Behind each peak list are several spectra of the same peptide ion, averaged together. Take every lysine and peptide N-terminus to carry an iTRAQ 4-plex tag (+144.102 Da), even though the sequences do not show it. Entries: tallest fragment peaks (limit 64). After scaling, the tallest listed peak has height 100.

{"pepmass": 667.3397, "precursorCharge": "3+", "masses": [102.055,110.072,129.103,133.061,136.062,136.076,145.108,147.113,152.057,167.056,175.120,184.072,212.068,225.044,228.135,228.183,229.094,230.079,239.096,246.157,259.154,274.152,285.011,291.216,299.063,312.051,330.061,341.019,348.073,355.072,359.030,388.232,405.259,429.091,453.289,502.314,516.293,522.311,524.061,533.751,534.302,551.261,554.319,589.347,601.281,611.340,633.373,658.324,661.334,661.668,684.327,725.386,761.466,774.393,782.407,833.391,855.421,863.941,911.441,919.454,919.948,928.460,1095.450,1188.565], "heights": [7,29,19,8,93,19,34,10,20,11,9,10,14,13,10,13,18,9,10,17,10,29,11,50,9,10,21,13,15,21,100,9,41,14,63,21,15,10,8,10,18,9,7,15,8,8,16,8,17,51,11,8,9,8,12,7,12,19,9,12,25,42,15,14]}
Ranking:
1) EYNNNNSDKVENK, probability 0.99
Modified residues: only the fixed ones
Formula: C75[13C]9H134N23[15N]3O30
Cleavages seen: 10 of 12
Order not fixed by the main ion series: S7-D8
Identified fragments: 102.055 = immonium E, 136.076 = immonium Y, 145.108 = tag ion, 246.157 = a1, 274.152 = b1, 291.216 = y1, 388.232 = y2-NH3, 405.259 = y2, 453.289 = y5^2, 516.293 = y3-H2O, 534.302 = y3, 551.261 = b3, 554.319 = y7^2, 611.340 = y8^2, 633.373 = y4, 661.334 = precursor-H2O^3, 661.668 = precursor-NH3^3, 684.327 = b9^2, 725.386 = y10^2, 782.407 = y11^2, 863.941 = y12^2, 1095.450 = b8

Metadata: Species: Plasmodium falciparum. Peptides were fragmented with HCD.